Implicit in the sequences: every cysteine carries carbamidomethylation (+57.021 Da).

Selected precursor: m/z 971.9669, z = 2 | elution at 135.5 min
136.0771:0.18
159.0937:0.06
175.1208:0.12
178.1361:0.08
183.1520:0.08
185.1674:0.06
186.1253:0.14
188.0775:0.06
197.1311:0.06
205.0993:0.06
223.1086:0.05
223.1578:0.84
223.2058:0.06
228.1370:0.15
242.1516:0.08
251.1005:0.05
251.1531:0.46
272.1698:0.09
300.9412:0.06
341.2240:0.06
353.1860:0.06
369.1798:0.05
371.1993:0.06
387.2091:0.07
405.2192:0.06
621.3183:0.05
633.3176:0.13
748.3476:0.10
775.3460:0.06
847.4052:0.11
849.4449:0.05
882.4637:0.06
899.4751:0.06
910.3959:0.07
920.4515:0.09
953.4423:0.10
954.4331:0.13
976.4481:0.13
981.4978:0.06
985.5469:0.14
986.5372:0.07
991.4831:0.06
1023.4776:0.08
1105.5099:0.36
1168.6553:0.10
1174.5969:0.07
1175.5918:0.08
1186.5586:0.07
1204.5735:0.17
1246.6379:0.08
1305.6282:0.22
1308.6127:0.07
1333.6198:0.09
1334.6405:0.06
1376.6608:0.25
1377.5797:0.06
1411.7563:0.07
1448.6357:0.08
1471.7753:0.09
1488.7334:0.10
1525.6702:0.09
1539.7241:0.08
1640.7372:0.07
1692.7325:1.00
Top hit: HIPFDFYLCEMAFPR (0.99)
PTMs: only the fixed ones
Theoretical neutral mass: 1941.8906 Da
Matched intensity: 39%
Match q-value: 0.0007
From protein: Interleukin enhancer-binding factor 2 (ILF2, Q12905)
Position in protein: 29-43
Precursor neutral mass: 1941.919 Da
Peptide ends: one end was not made by the enzyme
Peak identities: 1692.7325: y13 | 223.1578: a2 | 251.1531: b2 | 136.0771: imm. Y | 175.1208: y1 | 1333.6198: y10 | 272.1698: y2 | 1448.6357: y11 | 1023.4776: y8 | 910.3959: y7 | 1186.5586: y9 | 621.3183: y5

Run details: organism=Homo sapiens. Sample conditions: strain: HK-2; material: cells. The protease here was trypsin. MS2 spectra: HCD, acquired on Q Exactive.